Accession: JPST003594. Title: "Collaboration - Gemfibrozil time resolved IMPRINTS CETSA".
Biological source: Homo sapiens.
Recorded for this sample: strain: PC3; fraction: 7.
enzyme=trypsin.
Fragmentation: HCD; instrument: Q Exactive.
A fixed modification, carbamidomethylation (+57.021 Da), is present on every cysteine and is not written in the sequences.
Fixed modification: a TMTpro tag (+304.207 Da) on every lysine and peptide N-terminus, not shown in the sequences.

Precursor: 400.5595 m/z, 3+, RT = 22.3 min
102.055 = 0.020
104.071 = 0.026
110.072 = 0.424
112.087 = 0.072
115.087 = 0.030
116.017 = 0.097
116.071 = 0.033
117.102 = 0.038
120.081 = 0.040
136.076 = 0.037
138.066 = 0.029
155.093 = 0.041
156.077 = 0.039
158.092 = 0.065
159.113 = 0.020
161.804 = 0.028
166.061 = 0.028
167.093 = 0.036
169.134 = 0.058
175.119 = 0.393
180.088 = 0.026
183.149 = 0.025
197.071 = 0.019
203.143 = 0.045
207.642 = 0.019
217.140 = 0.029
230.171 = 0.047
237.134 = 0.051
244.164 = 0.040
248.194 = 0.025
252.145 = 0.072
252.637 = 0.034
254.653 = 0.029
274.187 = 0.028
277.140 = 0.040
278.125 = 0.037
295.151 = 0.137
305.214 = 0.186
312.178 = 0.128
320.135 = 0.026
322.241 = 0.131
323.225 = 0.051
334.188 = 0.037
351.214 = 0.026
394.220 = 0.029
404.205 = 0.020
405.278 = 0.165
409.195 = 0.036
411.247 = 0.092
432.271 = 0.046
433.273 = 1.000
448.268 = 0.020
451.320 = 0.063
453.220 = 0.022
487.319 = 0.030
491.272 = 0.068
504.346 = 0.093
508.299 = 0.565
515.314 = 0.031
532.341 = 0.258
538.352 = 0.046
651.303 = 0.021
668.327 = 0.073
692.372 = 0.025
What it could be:
1. QVCPVHR (prob. 0.99)
Formula: C45[13C]7H87N15[15N]2O13S
Precursor mass error: +0.1 ppm
Bonds covered: 6 of 6
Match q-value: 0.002
Species: Homo sapiens
Neutral mass: 1198.657 Da
Residues whose order the peaks leave open: none
Interpreted peaks: 110.072 [Imm-H], 112.087 [Imm-R-NH3], 158.092 [y1-NH3], 175.119 [y1], 237.134 [int VH], 254.653 [y4++], 295.151 [y2-NH3], 305.214 [tag ion], 312.178 [y2], 334.188 [int PVH], 394.220 [y3-NH3], 405.278 [a1], 411.247 [y3], 433.273 [b1], 491.272 [y4-NH3], 504.346 [a2], 508.299 [y4], 515.314 [b2-NH3], 532.341 [b2], 651.303 [y5-NH3], 668.327 [y5], 692.372 [b3]